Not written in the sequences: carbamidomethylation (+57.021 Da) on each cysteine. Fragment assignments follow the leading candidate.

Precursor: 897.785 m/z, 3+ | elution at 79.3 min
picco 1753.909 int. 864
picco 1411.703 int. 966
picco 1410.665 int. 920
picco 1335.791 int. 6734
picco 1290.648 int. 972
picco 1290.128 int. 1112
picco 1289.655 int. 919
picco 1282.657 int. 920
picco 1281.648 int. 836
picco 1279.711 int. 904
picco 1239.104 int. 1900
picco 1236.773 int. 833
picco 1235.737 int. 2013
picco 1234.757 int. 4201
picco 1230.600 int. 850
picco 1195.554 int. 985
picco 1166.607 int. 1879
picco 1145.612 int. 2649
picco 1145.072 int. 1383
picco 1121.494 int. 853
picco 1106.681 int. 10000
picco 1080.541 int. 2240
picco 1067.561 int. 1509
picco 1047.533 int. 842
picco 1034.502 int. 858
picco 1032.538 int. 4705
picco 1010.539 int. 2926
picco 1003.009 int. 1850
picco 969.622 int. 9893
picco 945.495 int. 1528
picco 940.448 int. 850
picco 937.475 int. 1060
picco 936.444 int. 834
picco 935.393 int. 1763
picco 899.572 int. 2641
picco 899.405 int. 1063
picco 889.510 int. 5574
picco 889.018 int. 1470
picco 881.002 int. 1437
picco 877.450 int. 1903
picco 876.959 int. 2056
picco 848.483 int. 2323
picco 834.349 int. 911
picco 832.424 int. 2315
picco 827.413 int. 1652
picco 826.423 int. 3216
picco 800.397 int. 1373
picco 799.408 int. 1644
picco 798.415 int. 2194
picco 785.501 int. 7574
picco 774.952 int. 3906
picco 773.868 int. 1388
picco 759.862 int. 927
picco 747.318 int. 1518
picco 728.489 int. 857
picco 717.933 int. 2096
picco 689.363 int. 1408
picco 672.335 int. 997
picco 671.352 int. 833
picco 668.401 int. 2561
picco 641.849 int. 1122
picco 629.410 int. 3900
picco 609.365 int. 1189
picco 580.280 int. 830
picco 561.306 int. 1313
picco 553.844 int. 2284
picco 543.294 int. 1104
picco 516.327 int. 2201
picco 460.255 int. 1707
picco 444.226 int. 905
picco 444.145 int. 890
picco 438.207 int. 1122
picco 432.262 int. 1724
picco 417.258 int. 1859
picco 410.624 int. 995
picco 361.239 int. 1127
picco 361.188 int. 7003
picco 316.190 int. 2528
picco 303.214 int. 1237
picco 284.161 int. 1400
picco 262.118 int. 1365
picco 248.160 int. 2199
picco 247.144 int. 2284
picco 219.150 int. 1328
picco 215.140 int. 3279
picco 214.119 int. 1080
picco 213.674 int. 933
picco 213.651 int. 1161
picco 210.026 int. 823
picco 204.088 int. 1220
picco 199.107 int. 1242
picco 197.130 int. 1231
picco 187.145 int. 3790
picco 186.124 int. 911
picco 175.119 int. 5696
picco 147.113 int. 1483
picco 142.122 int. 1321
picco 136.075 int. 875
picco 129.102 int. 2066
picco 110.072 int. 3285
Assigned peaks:
y1	147.113
y2	248.160
y3	361.239
y7	832.424
y8	945.495
y9	1032.538
y10	1145.612
y11	1282.657
y11^2	641.849
y12	1411.703
y15^2	876.959
y19^2	1080.541
y20^2	1145.072
y22^2	1239.104
y23^2	1289.655
b2	215.140
b14^2	773.868
y1-18	129.102
y22-17^2	1230.600
b2-18	197.130
b3-18	284.161
a2	187.145
immonium H	110.072
Peptide call: ITSTEGVNHPMLEHLSINNNEITK
Posterior probability: 0.99
Could also be: none close
Modified residues: none; Molecular formula: C114H187N33O40S; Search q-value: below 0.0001; Neutral mass: 2690.333 Da; Stretches of unproven order: S3-T4, G6-H9, P10-L12, N18-E21
Another precursor seems to contribute: VFNVTQHALGVIVNKR [z=2] - y1 175.119, b2 247.144, y2 303.214, b3 361.188, y3 417.258, b4 460.255, y4 516.327, b5 561.306, y5 629.410, b6 689.363, y7 785.501, b7 826.423, y9 969.622, b9 1010.539, b10 1067.561, y10 1106.681, b12 1279.711, y12 1335.791

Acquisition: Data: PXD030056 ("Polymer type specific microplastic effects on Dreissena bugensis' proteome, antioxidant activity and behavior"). The sample originates from Dreissena rostriformis bugensis. Proteolysis was carried out with trypsin. The instrument was Q Exactive HF-X.